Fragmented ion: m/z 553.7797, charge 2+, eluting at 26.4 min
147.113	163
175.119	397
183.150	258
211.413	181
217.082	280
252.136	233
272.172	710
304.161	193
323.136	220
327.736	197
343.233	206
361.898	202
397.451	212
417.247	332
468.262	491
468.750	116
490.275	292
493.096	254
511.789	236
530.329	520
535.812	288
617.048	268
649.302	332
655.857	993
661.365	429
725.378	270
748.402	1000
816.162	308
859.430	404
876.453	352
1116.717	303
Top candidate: ETQSMLLER
Certainty: 99%
Not ruled out: none found
Calculated monoisotopic mass: 1105.5438 Da
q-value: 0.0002
Residues the ladder does not order: E1-T2
Ions assigned:
748.402,y6
530.329,y4
661.365,y5
859.430,y7-NH3
175.119,y1
876.453,y7
417.247,y3
304.161,y2

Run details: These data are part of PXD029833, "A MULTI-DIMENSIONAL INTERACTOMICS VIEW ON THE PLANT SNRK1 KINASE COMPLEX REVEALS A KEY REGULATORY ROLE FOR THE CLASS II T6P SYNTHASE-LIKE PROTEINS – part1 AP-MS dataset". Taxonomy: Arabidopsis thaliana. The study maps the protein interaction landscape of the plant SnRK1 kinase complex in Arabidopsis. This part holds affinity purification–mass spectrometry runs of GSrhino-tagged SnRK1 subunits and interactors, expressed in cell cultures or seedlings, with some experiments using DSP cross-linking or digitonin. The sample was digested using trypsin.